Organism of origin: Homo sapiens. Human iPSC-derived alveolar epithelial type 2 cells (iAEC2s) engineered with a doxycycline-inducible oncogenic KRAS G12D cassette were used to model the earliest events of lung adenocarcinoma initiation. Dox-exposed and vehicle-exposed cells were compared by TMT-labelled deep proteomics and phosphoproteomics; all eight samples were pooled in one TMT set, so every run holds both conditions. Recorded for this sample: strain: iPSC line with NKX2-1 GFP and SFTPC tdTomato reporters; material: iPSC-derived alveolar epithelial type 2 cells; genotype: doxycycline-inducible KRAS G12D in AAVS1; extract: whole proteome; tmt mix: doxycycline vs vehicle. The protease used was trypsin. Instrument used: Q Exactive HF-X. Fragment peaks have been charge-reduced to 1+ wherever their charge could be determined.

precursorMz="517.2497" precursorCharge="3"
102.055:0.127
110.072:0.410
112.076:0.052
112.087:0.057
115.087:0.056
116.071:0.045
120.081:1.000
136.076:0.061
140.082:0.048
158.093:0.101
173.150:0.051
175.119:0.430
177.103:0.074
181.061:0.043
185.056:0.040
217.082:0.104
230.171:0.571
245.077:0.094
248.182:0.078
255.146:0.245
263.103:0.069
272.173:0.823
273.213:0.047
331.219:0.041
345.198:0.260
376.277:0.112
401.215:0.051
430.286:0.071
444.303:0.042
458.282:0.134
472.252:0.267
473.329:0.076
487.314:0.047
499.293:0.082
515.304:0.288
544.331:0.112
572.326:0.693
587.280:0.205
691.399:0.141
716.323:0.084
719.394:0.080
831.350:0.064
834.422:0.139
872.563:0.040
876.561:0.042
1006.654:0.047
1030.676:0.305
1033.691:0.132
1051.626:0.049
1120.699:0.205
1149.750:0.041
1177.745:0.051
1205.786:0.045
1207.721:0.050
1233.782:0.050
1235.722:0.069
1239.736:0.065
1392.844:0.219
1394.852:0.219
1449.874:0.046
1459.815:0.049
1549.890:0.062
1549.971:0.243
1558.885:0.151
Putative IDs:
* [TMT6plex]-DLGGFDEDAEPR: secure
Modifications: a TMT 6/10/11-plex tag on the N-terminus; Chemical formula: C63[13C]4H101N16[15N]O25; Calculated mass: 1548.7259 Da; Explained intensity: 64%; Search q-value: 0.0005; Taxon: Homo sapiens; Observed mass: 1548.727 Da
Annotated peaks: 102.055 (imm E), 112.087 (imm R-NH3), 120.081 (imm F), 158.093 (y1-NH3), 175.119 (y1), 217.082 (int. DE-CO), 230.171 (whole tag), 245.077 (int. DE), 255.146 (y2-NH3), 263.103 (int. FD), 272.173 (y2), 345.198 (b1), 401.215 (y3), 430.286 (a2), 458.282 (b2), 472.252 (y4), 487.314 (a3), 515.304 (b3), 544.331 (a4), 572.326 (b4), 587.280 (y5), 691.399 (a5), 716.323 (y6), 719.394 (b5), 831.350 (y7), 834.422 (b6)